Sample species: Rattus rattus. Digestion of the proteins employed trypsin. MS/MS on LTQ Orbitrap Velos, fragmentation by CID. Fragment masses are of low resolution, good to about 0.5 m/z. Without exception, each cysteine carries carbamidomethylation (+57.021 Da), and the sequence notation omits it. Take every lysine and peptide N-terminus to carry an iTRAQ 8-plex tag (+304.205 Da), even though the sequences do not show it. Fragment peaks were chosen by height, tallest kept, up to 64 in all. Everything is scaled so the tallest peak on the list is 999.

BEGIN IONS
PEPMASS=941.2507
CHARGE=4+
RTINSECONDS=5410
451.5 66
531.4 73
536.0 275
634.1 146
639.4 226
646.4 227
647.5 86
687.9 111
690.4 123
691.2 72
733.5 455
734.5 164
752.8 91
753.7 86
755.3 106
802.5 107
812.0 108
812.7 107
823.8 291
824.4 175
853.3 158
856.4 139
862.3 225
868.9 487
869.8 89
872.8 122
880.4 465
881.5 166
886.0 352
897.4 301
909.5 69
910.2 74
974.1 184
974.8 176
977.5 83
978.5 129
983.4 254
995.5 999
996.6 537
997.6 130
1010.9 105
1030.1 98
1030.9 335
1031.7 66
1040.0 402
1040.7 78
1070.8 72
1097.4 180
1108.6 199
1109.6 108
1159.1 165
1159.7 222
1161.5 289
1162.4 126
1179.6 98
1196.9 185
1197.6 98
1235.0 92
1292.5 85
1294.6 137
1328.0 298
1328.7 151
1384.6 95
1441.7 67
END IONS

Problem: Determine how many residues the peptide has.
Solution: The peptide is 28 residues long.

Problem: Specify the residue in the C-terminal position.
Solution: Residue: arginine (R).

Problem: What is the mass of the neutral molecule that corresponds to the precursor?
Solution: Result 3760.974 Da; calc: (m/z − 1.00728) × 4.

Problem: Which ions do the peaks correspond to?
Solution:
ion	m/z
y4	531.4
b4²⁺	536.0
b6²⁺	634.1
y5	646.4
y5 iso1	647.5
b7²⁺	690.4
y6	733.5
y6 iso1	734.5
b8²⁺	755.3
b9²⁺	812.0
b10²⁺	868.9
y7	880.4
y7 iso1	881.5
b11²⁺	897.4
y8-H2O	977.5
y8-NH3	978.5
b13²⁺	983.4
y8	995.5
y8 iso1	996.6
b14-H2O²⁺	1030.9
b14²⁺	1040.0
b4	1070.8
b15²⁺	1097.4
y9	1108.6
y9 iso1	1109.6
b16²⁺	1161.5
y10	1179.6
b17²⁺	1235.0
b18²⁺	1292.5
y11	1294.6
b19²⁺	1328.0
b20²⁺	1384.6
y12	1441.7

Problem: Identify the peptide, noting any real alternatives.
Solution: GYKIPVIENLGATLDQFDAIDFSDNEIR (prob. 99%)

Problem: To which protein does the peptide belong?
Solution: Small nuclear ribonucleoprotein polypeptide A' (Snrpa1, A0A8I6AMZ5, Rattus norvegicus), residues 32 to 59 (other genes whose proteins hold it: 1).

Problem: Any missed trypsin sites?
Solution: Missed cleavage count: 1; located after K3.

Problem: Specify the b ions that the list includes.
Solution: b4, b6, b7, b8, b9, b10, b11, b13, b14, b15, b16, b17, b18, b19 and b20.

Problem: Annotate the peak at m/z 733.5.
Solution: The signal at m/z 733.5 is annotated y6: the last 6 residues (SDNEIR), charge 1+.